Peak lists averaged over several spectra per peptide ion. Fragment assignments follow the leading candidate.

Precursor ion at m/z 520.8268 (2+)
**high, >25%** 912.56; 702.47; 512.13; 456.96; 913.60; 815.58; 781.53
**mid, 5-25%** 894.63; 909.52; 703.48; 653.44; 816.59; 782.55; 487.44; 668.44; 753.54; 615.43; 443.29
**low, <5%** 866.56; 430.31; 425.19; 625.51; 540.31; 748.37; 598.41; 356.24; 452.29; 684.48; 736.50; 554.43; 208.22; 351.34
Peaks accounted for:
| m/z | ion |
|---|---|
| 430.31 | y4 |
| 487.44 | y5 +G |
| 615.43 | y6 +Q |
| 702.47 | y7 +S |
| 815.58 | y8 +I |
| 912.56 | y9 +P |
| 456.96 | y9++ |
| 554.43 | b5 |
| 668.44 | b7 +GG |
| 781.53 | b8 +L |
| 894.63 | b9 +L |
| 356.24 | y3-NH3 |
| 598.41 | y6-NH3 |
| 684.48 | y7-H2O |
| 208.22 | b2-H2O |
| 753.54 | a8 |
| 866.56 | a9 |
| 512.13 | precursor-H2O++ |
| 703.48 | y7 13C |
| 782.55 | b8 13C |
| 816.59 | y8 13C |
| 913.60 | y9 13C |
Top hit: KPISQGGLLK (confidence 99%)
Modifications: none
Calculated monoisotopic mass: 1039.6390 Da
Explained intensity: 89%
Bond coverage: 9 of 9
Protein: Glutamate synthase [NADPH] large chain (gltB, P09831)
Protein's organism: Escherichia coli
Order taken from the database: none

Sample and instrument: Sample source (organism): Escherichia coli. Peptides were fragmented with HCD. MS2 resolution: low (0.5 m/z tolerance).